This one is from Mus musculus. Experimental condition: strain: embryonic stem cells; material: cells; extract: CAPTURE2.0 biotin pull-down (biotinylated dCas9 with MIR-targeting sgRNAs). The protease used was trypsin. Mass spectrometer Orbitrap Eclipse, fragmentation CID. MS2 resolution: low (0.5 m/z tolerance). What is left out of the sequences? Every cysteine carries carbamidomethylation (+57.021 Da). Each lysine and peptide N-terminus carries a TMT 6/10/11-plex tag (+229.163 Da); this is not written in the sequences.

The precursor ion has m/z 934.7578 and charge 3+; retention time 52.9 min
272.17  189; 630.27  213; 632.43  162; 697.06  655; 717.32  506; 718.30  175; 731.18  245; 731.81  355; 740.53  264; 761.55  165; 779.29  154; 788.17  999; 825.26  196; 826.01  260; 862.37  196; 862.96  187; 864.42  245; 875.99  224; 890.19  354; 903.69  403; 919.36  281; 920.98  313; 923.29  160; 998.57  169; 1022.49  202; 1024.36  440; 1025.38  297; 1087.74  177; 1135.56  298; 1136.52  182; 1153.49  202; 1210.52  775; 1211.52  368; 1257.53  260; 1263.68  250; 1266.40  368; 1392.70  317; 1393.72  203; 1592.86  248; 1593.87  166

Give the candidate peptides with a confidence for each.
ASQGTSTCLQESLGECFSENDPR - 99%

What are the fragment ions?
y2: 272.17
y5: 630.27
b10++: 632.43
b11++: 697.06
y6: 717.32
y6 M+1: 718.30
b12++: 740.53
b6 or y13-H2O++: 761.55
b13-H2O++: 788.17
b14++ or y14-H2O++: 825.26
b7: 862.37
y7: 864.42
b15++: 890.19
b8: 1022.49
y8: 1024.36
y8 M+1: 1025.38
b9: 1135.56
b9 M+1: 1136.52
y9: 1153.49
y10: 1210.52
y10 M+1: 1211.52
b21-H2O++ or b21-NH3++: 1257.53
b10: 1263.68
b21++: 1266.40
b11: 1392.70
b11 M+1: 1393.72
b13: 1592.86
b13 M+1: 1593.87

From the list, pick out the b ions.
b7, b8, b9, b10, b11, b12, b13, b15 and b21.

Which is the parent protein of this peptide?
Zinc finger and SCAN domain containing protein 4C (Zscan4c, Q80VJ6), residues 330 to 352.

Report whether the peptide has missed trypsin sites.
The peptide contains none.